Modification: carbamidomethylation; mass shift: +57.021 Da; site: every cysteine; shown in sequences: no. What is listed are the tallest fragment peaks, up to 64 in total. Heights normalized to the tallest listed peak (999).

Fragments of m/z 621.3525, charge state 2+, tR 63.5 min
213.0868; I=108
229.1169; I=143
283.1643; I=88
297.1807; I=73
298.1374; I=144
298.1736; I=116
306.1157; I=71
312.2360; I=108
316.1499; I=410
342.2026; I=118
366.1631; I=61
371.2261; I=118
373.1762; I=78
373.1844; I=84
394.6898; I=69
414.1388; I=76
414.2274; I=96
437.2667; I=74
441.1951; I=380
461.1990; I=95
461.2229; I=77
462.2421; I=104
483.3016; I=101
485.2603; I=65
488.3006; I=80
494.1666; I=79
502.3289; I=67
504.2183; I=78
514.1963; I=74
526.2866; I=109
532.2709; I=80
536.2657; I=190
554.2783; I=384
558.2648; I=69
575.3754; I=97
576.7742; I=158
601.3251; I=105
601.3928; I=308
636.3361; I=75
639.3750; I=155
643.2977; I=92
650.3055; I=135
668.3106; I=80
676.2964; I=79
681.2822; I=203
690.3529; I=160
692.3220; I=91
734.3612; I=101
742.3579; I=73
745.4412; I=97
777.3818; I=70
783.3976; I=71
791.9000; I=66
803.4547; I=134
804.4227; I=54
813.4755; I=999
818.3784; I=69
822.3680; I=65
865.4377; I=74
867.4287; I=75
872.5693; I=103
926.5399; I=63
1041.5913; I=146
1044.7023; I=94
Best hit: SLDLPDIDILK (prob. 99%)
Mods: none | Chemical formula: C56H96N12O19 | Theoretical neutral mass: 1240.6915 Da | Share of listed intensity explained: 39% | Cleavages seen: 6 of 10 | Measured neutral mass: 1240.690 Da | Residues the ladder does not order: S1-L2, D8-K11
Peak labels: b3-H2O at 298.1374; b3 at 316.1499; internal-LDL at 342.2026; internal-DLPD at 441.1951; y4 at 488.3006; b5 at 526.2866; internal-PDIDI at 554.2783; y5 at 601.3928; y7 at 813.4755; y8 at 926.5399; y9 at 1041.5913

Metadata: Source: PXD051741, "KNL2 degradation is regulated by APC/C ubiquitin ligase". Biological source: Arabidopsis thaliana. Sample conditions: extract: IgG bead affinity purification, in-gel tryptic digest. The proteins were cleaved with trypsin. The instrument was maXis.